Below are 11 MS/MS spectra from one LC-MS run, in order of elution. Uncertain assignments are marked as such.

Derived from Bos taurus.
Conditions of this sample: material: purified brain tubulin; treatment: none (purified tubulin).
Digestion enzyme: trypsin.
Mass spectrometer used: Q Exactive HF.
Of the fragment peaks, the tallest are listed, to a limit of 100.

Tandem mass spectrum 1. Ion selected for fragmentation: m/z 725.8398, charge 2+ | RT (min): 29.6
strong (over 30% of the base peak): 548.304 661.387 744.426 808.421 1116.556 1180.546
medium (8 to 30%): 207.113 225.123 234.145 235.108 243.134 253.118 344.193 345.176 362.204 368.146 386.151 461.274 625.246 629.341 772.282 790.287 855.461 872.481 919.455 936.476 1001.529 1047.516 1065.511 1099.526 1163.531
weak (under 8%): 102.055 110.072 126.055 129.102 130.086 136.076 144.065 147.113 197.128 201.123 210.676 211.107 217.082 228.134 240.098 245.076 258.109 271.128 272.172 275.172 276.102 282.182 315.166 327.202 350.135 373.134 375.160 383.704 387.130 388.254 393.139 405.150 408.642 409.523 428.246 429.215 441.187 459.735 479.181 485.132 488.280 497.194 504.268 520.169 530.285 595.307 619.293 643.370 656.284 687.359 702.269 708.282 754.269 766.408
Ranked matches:
#1 (ac)-EVDEQM(ox)LSVQSK (confidence 75%)
#2 none of these (confidence 25%)
Neutral mass: 1449.665 Da
Peaks accounted for: 102.055 Imm-E, 129.102 y1-H2O, 130.086 y1-NH3, 144.065 a1, 147.113 y1, 201.123 internal LS, 217.082 internal DE-CO, 228.134 internal VQ, 234.145 y2, 240.098 internal EQ-H2O, 243.134 a2, 245.076 internal DE, 253.118 b2-H2O, 258.109 internal EQ, 271.128 b2, 276.102 internal QM(ox), 315.166 internal SVQ, 344.193 y3-H2O, 345.176 y3-NH3, 362.204 y3, 368.146 b3-H2O, 373.134 internal DEQ, 386.151 b3, 428.246 internal LSVQ, 459.735 y8-H2O^2, 461.274 y4, 497.194 b4-H2O, 520.169 internal DEQM(ox), 530.285 y5-H2O, 548.304 y5, 625.246 b5-H2O, 643.370 y6-H2O, 661.387 y6, 744.426 y7-CH4SO, 772.282 b6-H2O, 790.287 b6, 808.421 y7, 872.481 y8-CH4SO, 919.455 y8-NH3, 936.476 y8, 1001.529 y9-CH4SO, 1047.516 y9-H2O, 1065.511 y9, 1116.556 y10-CH4SO, 1163.531 y10-NH3, 1180.546 y10

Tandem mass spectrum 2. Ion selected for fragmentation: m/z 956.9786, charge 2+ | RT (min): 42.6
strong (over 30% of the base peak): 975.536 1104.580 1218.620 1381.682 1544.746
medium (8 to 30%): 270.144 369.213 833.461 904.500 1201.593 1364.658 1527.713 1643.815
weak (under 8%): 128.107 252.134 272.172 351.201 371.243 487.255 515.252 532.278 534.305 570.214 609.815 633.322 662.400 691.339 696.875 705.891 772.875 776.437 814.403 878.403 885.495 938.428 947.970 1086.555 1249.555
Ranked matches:
#1 (ac)-INVYYNEAAGNKYVPR (confidence 80%)
#2 none of these (confidence 20%)
Neutral mass: 1911.943 Da
Peaks accounted for: 128.107 a1, 252.134 b2-H2O, 270.144 b2, 272.172 y2, 351.201 b3-H2O, 369.213 b3, 371.243 y3, 515.252 b4-NH3, 532.278 b4, 534.305 y4, 609.815 y11^2, 662.400 y5, 691.339 y12^2, 772.875 y13^2, 776.437 y6, 833.461 y7, 904.500 y8, 938.428 b7, 947.970 p-H2O^2, 975.536 y9, 1104.580 y10, 1201.593 y11-NH3, 1218.620 y11, 1364.658 y12-NH3, 1381.682 y12, 1527.713 y13-NH3, 1544.746 y13, 1643.815 y14

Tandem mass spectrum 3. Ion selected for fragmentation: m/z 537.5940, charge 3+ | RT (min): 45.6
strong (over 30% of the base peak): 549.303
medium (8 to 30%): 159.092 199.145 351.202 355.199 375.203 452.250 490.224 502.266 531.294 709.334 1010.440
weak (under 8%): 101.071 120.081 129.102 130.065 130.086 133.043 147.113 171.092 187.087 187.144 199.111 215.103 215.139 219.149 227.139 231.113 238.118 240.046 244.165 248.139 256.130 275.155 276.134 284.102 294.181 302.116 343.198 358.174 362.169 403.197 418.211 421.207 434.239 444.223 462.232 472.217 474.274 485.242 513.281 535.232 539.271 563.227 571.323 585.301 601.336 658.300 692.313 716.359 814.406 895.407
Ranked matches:
#1 (+26)-SIQFVDWC(cam)PTGFK (confidence 90%)
Calculated monoisotopic mass: 1609.7599 Da
Backbone bonds with an ion: 11 of 12
Neutral mass: 1609.760 Da
Peaks accounted for: 101.071 Imm-Q, 120.081 Imm-F, 129.102 y1-H2O, 130.086 y1-NH3, 133.043 Imm-C(cam), 147.113 y1, 159.092 Imm-W, 199.145 a2, 215.103 internal VD, 227.139 b2, 238.118 internal PTG-H2O, 248.139 internal QF-CO, 256.130 internal PTG, 275.155 y5^2, 276.134 internal QF, 294.181 y2, 302.116 internal DW, 351.202 y3, 355.199 b3, 362.169 internal FVD, 375.203 internal QFV, 403.197 internal PTGF, 434.239 y4-H2O, 452.250 y4, 474.274 a4, 485.242 b4-NH3, 502.266 b4, 531.294 y5-H2O, 549.303 y5, 601.336 b5, 692.313 y6-NH3, 709.334 y6, 716.359 b6, 895.407 y7, 1010.440 y8

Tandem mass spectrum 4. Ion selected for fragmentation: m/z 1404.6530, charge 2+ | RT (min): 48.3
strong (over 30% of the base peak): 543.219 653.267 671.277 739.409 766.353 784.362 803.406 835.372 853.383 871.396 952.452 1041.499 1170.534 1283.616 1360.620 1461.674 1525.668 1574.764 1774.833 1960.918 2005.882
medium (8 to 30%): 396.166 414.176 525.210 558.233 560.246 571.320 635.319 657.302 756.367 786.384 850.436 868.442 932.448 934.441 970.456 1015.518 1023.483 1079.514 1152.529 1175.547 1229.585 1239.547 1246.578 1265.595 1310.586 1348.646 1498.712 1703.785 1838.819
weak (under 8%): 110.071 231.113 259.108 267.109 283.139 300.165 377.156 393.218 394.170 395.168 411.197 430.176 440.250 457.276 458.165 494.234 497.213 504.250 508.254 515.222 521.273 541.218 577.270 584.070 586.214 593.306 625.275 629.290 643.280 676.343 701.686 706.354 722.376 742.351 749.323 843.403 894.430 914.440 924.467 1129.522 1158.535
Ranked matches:
#1 (ac)-AYHEQLSVAEITNAC(cam)FEPANQM(ox)VK (confidence 90%)
Calculated monoisotopic mass: 2807.2895 Da
Backbone bonds with an ion: 18 of 23
Neutral mass: 2807.291 Da
Peaks accounted for: 110.071 Imm-H, 259.108 b2-H2O, 267.109 internal HE, 283.139 internal PAN, 377.156 internal HEQ-H2O, 393.218 y3, 395.168 internal HEQ, 396.166 b3-H2O, 411.197 internal PANQ, 414.176 b3, 457.276 y4-CH4SO, 504.250 y4-NH3, 508.254 internal HEQL, 515.222 a4, 521.273 y4, 525.210 b4-H2O, 543.219 b4, 558.233 internal YHEQ, 571.320 y5-CH4SO, 635.319 y5, 643.280 a5, 653.267 b5-H2O, 657.302 internal PANQM(ox)V, 671.277 b5, 706.354 y6, 739.409 y7-CH4SO, 756.367 a6, 766.353 b6-H2O, 784.362 b6, 786.384 y7-NH3, 803.406 y7, 853.383 b7-H2O, 871.396 b7, 914.440 y8-H2O, 932.448 y8, 952.452 b8-H2O, 970.456 b8, 1015.518 y9-CH4SO, 1023.483 b9-H2O, 1041.499 b9, 1079.514 y9, 1152.529 b10-H2O, 1170.534 b10, 1175.547 y10-CH4SO, 1239.547 y10, 1246.578 y11-CH4SO, 1283.616 b11, 1310.586 y11, 1360.620 y12-CH4SO, 1461.674 y13-CH4SO, 1498.712 b13, 1525.668 y13, 1574.764 y14-CH4SO, 1774.833 y16-CH4SO, 1838.819 y16, 2005.882 b17

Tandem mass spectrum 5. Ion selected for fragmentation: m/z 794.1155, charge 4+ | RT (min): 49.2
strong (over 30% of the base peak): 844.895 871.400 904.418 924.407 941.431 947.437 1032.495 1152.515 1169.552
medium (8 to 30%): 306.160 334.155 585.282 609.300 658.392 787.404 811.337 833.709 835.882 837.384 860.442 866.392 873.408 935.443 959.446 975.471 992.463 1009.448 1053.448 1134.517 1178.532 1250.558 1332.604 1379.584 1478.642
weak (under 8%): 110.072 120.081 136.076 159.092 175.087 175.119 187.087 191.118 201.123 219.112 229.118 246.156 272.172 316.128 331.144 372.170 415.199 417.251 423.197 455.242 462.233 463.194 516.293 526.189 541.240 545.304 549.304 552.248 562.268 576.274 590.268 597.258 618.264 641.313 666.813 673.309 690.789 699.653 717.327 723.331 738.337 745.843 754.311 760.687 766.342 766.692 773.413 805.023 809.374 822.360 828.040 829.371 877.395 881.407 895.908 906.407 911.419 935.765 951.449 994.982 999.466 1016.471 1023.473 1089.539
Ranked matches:
#1 FWEVISDEH(cam)GIDPTGTYHGDSDLQLER (confidence 45%)
#2 FWEVISDE(cam)HGIDPTGTYHGDSDLQLER (confidence 15%)
#3 FWEVISDEHGID(cam)PTGTYHGDSDLQLER (confidence 10%)
#4 FWEVISD(cam)EHGIDPTGTYHGDSDLQLER (confidence 5%)
#5 none of these (confidence 25%)
Too few site-determining ions to place the modification firmly.
Neutral mass: 3172.433 Da
Peaks accounted for under the best match: 110.072 Imm-H, 120.081 Imm-F, 136.076 Imm-Y, 159.092 Imm-W, 175.119 y1, 201.123 internal IS, 229.118 internal EV, 306.160 a2, 316.128 internal WE, 334.155 b2, 415.199 internal WEV, 417.251 y3, 463.194 b3, 526.189 internal SDEH(cam), 545.304 y4, 562.268 b4, 576.274 y10-H2O^2, 585.282 y10^2, 658.392 y5, 666.813 y11^2, 717.327 y12^2, 723.331 y19^3, 745.843 y13^2, 766.342 y20^3, 773.413 y6, 833.709 y22^3, 835.882 y15-H2O^2, 844.895 y15^2, 860.442 y7, 871.400 y23^3, 877.395 b7, 904.418 y24^3, 947.437 y25^3, 975.471 y8, 1009.448 y26^3, 1032.495 y9, 1152.515 y10-NH3, 1169.552 y10, 1332.604 y11

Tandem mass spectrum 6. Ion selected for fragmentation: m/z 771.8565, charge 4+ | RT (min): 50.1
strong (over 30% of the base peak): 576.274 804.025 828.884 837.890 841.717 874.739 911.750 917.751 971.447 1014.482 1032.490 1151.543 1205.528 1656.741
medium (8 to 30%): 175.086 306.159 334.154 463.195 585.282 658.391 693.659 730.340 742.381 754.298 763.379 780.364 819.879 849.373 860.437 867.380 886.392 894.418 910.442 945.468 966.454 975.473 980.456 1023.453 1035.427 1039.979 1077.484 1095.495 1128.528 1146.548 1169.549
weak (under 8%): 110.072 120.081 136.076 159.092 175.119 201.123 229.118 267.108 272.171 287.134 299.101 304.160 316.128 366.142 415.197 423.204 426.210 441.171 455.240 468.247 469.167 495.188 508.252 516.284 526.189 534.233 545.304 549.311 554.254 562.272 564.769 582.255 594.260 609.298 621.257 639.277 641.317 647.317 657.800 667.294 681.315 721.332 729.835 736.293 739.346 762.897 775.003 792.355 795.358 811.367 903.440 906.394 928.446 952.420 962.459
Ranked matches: none found
Neutral mass: 3083.397 Da

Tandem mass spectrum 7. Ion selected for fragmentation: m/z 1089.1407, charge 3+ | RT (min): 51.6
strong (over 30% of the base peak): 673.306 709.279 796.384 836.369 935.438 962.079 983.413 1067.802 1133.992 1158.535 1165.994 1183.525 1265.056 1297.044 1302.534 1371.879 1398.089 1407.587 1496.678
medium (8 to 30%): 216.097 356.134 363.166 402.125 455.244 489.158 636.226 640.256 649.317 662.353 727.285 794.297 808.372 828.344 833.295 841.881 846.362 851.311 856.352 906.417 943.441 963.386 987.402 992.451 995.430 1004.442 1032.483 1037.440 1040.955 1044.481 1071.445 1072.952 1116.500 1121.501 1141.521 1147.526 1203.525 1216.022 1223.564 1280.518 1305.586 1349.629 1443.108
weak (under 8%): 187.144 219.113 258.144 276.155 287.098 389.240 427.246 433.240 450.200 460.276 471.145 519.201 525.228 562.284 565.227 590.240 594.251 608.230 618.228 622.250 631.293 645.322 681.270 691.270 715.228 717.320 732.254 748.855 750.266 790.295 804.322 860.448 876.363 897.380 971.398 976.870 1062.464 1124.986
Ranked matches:
#1 AFVHW(diox)YVGEGM(ox)EEGEFSEAREDMAALEK (confidence 90%)
Calculated monoisotopic mass: 3264.4016 Da
Backbone bonds with an ion: 16 of 27
Neutral mass: 3264.400 Da
Peaks accounted for: 219.113 b2, 258.144 y2-H2O, 276.155 y2, 389.240 y3, 427.246 a4, 455.244 b4, 460.276 y4, 519.201 internal HW(diox)Y, 645.322 y6-NH3, 662.353 y6, 673.306 b5, 748.855 y13^2, 808.372 a6, 836.369 b6, 841.881 y15^2, 876.363 b15-H2O^2, 906.417 y8, 935.438 b7, 983.413 y25^3, 992.451 b8, 1040.955 y19-CH4SO^2, 1067.802 p-CH4SO^3, 1072.952 y19^2, 1121.501 b9, 1133.992 y21-CH4SO^2, 1165.994 y21^2, 1265.056 y23-CH4SO^2, 1297.044 y23^2, 1302.534 b22^2, 1349.629 y12, 1496.678 y13

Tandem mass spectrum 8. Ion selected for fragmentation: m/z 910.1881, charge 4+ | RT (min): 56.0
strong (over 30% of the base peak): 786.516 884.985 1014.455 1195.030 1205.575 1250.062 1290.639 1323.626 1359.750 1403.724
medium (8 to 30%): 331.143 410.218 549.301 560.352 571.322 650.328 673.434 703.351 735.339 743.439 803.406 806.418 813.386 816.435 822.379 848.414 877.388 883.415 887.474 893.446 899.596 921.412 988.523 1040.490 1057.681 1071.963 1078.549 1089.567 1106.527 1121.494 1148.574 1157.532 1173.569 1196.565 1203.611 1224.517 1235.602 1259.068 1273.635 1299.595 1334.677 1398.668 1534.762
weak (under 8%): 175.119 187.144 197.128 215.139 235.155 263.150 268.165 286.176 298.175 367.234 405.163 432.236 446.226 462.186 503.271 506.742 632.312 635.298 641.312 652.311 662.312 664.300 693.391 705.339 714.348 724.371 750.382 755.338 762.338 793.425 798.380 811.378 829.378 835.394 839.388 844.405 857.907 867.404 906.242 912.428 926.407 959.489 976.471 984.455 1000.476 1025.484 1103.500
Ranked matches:
#1 EAESC(cam)DC(cam)LQGFQLTHSLGGGTGSGMGTLLISK(cam)IR (confidence 40%)
#2 none of these (confidence 60%)
Neutral mass: 3636.723 Da
Peaks accounted for: 175.119 y1, 560.352 y4, 673.434 y5, 786.516 y6, 899.596 y7, 1057.681 y9

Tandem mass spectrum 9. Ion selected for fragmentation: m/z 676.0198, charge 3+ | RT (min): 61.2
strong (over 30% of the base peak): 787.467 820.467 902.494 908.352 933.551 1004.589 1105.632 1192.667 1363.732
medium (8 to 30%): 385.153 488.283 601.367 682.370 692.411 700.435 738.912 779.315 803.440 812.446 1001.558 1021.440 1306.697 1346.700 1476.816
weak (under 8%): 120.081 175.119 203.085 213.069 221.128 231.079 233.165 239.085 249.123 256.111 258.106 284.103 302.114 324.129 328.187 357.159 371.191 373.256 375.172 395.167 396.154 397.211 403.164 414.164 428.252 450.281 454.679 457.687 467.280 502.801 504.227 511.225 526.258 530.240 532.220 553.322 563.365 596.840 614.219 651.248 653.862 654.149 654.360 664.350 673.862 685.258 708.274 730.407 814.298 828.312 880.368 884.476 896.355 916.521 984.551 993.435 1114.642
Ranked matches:
#1 (fo)-MAATFIGNSTAIQELFKR (confidence 75%)
#2 MAAT(fo)FIGNSTAIQELFKR (confidence 5%)
#3 none of these (confidence 20%)
Too few site-determining ions to place the modification firmly.
Neutral mass: 2025.038 Da
Peaks accounted for under the best match: 120.081 Imm-F, 175.119 y1, 203.085 a2, 213.069 b2-H2O, 221.128 internal TF-CO, 231.079 b2, 249.123 internal TF, 258.106 internal QE, 284.103 b3-H2O, 302.114 b3, 371.191 internal IQE, 375.172 a4, 385.153 b4-H2O, 403.164 b4, 450.281 y3, 467.280 y7^2, 502.801 y8^2, 532.220 b5-H2O, 553.322 y9^2, 563.365 y4, 596.840 y10^2, 653.862 y11^2, 654.360 y11^2+i, 673.862 y12-NH3^2, 682.370 y12^2, 692.411 y5, 738.912 y13^2, 803.440 y6-NH3, 812.446 y14^2, 820.467 y6, 916.521 y7-NH3, 933.551 y7, 1004.589 y8, 1105.632 y9, 1192.667 y10, 1346.700 y12-NH3, 1363.732 y12, 1476.816 y13

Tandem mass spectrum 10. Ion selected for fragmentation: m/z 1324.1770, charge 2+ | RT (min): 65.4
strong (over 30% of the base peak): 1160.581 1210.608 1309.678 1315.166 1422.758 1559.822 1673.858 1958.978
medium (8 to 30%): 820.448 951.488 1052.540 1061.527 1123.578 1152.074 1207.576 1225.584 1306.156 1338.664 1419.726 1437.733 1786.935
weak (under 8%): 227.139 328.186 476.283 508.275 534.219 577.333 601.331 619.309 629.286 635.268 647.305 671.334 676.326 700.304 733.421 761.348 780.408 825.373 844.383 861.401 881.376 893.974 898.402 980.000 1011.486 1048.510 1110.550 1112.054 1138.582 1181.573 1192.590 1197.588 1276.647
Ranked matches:
#1 (ac)-LATPTYGDLNHLVSATMSGVTTSLR (confidence 50%)
#2 none of these (confidence 50%)
Neutral mass: 2646.339 Da
Peaks accounted for: 227.139 b2, 328.186 b3, 476.283 y4, 508.275 b5-H2O, 534.219 internal PTYGD, 577.333 y5, 647.305 internal PTYGDL, 671.334 b6-H2O, 733.421 y7, 780.408 y15^2, 820.448 y8, 861.401 b8, 893.974 y17^2, 951.488 y9, 980.000 y19^2, 1052.540 y10, 1061.527 y20^2, 1112.054 y21^2, 1123.578 y11, 1152.074 y22-NH3^2, 1160.581 y22^2, 1192.590 y12-H2O, 1197.588 a11, 1207.576 b11-H2O, 1210.608 y12, 1225.584 b11, 1309.678 y13, 1315.166 p-H2O^2, 1338.664 b12, 1419.726 b13-H2O, 1422.758 y14, 1437.733 b13, 1559.822 y15, 1673.858 y16, 1786.935 y17, 1958.978 y19

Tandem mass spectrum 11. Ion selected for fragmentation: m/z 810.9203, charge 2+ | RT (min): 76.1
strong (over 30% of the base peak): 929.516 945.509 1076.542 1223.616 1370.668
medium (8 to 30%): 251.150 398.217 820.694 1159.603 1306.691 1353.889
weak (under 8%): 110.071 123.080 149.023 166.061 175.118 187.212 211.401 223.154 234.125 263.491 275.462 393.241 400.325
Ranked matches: no confident match
Neutral mass: 1619.826 Da